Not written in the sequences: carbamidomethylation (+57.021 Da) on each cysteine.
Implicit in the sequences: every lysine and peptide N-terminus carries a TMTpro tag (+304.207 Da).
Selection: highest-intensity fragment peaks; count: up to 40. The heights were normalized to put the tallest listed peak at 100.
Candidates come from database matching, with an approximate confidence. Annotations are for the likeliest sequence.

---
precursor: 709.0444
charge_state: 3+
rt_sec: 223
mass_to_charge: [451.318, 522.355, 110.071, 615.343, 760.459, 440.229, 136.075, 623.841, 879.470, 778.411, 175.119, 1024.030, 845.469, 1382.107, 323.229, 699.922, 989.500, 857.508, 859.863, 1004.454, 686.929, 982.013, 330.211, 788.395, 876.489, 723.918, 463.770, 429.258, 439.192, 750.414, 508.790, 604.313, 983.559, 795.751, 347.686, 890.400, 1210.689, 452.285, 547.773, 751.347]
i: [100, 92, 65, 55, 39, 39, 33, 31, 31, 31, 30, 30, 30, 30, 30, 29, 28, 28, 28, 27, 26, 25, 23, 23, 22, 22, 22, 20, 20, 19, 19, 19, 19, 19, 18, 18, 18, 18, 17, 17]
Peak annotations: 110.071 imm H, 136.075 imm Y, 330.211 y3++, 429.258 y5++, 451.318 y1, 452.285 b1, 463.770 y6-H2O++, 522.355 y2, 615.343 b2, 623.841 y10++, 750.414 a3, 760.459 y4, 778.411 b3, 857.508 y5, 879.470 b4, 989.500 b6-H2O
Sequences that fit:
* FYYTAGSSSPTHAK 99%
Modifications: only the fixed ones
Chemical formula: C85[13C]14H147N19[15N]4O28
Protein match: Claudin-11 (CLDN11, O75508)
Protein positions: 190-203
Protein's organism: Homo sapiens
Precursor neutral mass: 2124.111 Da

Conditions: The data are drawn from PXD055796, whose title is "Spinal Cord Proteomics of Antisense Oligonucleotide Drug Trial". The specimen is from Homo sapiens. Protease used: trypsin. These are HCD spectra acquired on Orbitrap Astral.